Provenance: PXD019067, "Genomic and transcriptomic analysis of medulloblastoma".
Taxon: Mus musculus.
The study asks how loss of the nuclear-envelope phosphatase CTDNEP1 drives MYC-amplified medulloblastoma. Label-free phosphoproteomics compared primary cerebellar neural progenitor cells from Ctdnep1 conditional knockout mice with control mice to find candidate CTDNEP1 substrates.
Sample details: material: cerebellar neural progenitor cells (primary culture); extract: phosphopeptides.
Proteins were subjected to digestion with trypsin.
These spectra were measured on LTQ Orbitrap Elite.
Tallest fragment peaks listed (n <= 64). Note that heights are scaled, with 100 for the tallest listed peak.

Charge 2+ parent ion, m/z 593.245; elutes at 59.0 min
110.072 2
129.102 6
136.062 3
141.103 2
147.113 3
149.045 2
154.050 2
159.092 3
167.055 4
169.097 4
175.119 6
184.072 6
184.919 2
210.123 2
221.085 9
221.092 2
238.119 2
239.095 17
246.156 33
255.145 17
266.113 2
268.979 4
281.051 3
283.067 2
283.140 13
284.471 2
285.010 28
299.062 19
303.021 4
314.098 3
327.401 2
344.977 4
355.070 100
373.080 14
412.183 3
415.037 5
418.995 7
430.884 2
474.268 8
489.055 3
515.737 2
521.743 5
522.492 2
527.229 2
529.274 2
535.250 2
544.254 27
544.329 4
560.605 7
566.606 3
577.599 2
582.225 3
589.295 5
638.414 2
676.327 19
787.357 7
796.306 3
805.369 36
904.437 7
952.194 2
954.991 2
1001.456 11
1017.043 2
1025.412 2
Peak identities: y1+ at 175.119, y2+ at 246.156, y4+ at 474.268, y5+ at 589.295, y6+ at 676.327, y7+ at 805.369, y8+ at 904.437, y7-H2O+ at 787.357, b2-H3PO4+ at 184.072, b3-H3PO4+ at 283.140, b4-H3PO4+ at 412.183, parent-H3PO4++ at 544.254
Plausible peptides:
* NS[Phospho]VESDLDAR (0.99)
Modifications: phosphorylation on S2
Bond coverage: 7 of 9
Protein: Bromodomain PHD finger transcription factor (Bptf, A2A654)
Location: 1311-1320
Measured neutral mass: 1184.475 Da
Residues the ladder does not order: N1-S2, L7-D8